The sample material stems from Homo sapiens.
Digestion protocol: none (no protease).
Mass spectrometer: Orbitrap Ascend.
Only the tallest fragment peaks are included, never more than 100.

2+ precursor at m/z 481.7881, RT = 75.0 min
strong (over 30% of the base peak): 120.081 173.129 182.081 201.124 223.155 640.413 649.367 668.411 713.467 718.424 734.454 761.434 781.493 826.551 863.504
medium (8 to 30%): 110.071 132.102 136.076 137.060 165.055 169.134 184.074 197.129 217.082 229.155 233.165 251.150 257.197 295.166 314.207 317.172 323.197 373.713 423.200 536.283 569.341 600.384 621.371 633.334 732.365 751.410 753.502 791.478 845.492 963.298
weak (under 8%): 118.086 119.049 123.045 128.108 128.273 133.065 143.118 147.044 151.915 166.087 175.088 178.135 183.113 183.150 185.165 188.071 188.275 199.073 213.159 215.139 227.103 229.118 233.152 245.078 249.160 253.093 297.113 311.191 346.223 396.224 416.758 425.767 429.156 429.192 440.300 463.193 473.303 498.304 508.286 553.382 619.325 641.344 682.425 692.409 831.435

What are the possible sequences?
{"VEIRAVLY": "99%"}

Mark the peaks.
781.49 [b7] | 668.41 [b6] | 640.41 [a6] | 734.45 [y6] | 182.08 [y1] | 201.12 [a2] | 863.50 [y7] | 845.49 [y7-H2O] | 753.50 [a7] | 136.08 [immonium Y] | 621.37 [y5] | 569.34 [b5] | 295.17 [y2] | 314.21 [a3] | 229.12 [b2] | 311.19 [y5^2] | 498.30 [b4] | 440.30 [int(IRAV)]

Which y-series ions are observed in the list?
y1, y2, y5, y6 and y7.

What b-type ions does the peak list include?
b2, b4, b5, b6 and b7.